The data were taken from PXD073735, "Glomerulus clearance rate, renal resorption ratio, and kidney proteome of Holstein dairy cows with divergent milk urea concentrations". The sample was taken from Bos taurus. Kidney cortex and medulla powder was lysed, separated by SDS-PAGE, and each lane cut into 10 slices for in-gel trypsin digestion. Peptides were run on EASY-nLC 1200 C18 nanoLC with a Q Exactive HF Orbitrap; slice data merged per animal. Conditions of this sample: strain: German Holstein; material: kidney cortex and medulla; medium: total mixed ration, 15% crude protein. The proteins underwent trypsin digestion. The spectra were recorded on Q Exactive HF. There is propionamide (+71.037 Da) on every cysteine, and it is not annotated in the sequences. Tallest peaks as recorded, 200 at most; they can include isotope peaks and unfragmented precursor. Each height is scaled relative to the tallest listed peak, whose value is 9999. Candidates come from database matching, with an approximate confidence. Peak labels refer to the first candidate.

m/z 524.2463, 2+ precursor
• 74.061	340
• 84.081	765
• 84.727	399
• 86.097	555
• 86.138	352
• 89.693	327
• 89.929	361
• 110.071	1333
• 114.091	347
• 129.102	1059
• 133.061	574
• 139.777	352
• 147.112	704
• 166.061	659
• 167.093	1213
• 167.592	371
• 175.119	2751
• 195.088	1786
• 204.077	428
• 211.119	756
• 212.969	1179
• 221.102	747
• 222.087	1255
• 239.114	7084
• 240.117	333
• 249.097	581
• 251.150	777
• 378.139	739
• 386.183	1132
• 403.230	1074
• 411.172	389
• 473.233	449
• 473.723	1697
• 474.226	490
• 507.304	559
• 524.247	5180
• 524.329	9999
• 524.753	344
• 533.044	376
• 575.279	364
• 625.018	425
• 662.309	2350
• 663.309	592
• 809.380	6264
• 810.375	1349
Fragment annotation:
175.12	y1 +R
403.23	y3 +VQ[+0.9840]
575.28	y5 +GD
662.31	y6 +S
809.38	y7 +F
473.72	y8++ +H
239.11	b2 +TH
386.18	b3 +F
221.10	b2-H2O
74.06	a1
211.12	a2
524.25	parent++
110.07	immonium H
240.12	b2 isotope
474.23	y8++ isotope
524.75	parent++ isotope
663.31	y6 isotope
Best candidate: THFSGDVQ[+0.9840]R (prob. 0.98)
Calculated monoisotopic mass: 1046.4781 Da
Mass error: -0.1 ppm
Intensity explained: 54%
Bonds covered: 6 of 8
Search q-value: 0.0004
Order taken from the database: G5-D6, V7-Q8